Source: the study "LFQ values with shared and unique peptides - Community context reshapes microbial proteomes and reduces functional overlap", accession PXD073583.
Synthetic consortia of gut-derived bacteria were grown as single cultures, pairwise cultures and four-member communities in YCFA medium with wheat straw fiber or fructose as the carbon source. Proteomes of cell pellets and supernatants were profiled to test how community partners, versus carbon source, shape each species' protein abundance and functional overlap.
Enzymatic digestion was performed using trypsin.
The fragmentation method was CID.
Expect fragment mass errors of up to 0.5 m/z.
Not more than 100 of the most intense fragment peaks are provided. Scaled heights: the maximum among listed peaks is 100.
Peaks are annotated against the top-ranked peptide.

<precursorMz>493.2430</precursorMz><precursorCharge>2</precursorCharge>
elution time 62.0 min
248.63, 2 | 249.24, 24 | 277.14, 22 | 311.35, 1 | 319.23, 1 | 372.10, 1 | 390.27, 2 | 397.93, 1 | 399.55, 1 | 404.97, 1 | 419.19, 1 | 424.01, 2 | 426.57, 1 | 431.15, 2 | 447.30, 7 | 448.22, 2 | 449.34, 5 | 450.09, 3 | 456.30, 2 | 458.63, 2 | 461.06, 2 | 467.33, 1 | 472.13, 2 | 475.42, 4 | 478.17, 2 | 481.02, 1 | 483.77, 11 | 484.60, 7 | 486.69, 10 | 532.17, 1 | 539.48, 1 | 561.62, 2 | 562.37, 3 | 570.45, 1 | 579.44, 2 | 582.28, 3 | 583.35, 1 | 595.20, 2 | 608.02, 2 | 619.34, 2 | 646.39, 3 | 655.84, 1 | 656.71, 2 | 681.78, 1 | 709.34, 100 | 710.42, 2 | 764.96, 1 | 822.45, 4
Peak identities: y4 at 447.30 | y5 +D at 562.37 | y6 +F at 709.34 | y7 +L at 822.45 | b2 +YL at 277.14 | a2 at 249.24 | precursor-H2O++ at 483.77 | y4 M+1 at 448.22 | y6 M+1 at 710.42
Call: YLFDGGWK [99%]
Modifications: none; Chemical formula: C49H64N10O12; Intensity explained: 68%; Source protein: Beta-galactosidase (SAMN02745229_03263, A0A1M6C3T4); Protein positions: 3-10; Protein's organism: Butyrivibrio fibrisolvens; Neutral mass: 984.471 Da